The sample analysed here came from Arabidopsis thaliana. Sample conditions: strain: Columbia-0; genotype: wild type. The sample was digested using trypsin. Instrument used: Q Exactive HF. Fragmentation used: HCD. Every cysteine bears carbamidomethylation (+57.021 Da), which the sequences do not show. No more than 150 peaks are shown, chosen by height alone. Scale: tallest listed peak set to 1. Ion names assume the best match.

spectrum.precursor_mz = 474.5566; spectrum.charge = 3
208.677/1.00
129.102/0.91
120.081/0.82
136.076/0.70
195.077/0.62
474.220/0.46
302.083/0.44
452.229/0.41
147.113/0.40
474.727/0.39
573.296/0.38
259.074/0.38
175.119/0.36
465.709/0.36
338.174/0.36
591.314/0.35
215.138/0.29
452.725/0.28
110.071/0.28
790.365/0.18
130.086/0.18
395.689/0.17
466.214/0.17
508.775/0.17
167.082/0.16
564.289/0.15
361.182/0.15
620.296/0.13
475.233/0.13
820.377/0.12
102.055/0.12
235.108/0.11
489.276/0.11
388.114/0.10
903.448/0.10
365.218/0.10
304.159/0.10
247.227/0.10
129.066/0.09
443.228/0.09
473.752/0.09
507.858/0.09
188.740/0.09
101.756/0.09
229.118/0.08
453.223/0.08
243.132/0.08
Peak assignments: 175.12 y1, 304.16 y2, 361.18 y3, 489.28 y4, 338.17 y6++, 790.37 y7, 395.69 y7++, 903.45 y8, 452.23 y8++, 508.78 y9++, 573.30 y10++, 443.23 y8-H2O++, 564.29 y10-H2O++, 259.07 b2-H2O, 388.11 b3-H2O, 102.06 a1, 453.22 parent-CH4SO+++
Best candidate: EM(ox)EILDADKGER
Probability correct: 0.99
Could also be: none close
Monoisotopic mass: 1420.6504 Da
Bond coverage: 9 of 11
Observed mass: 1420.648 Da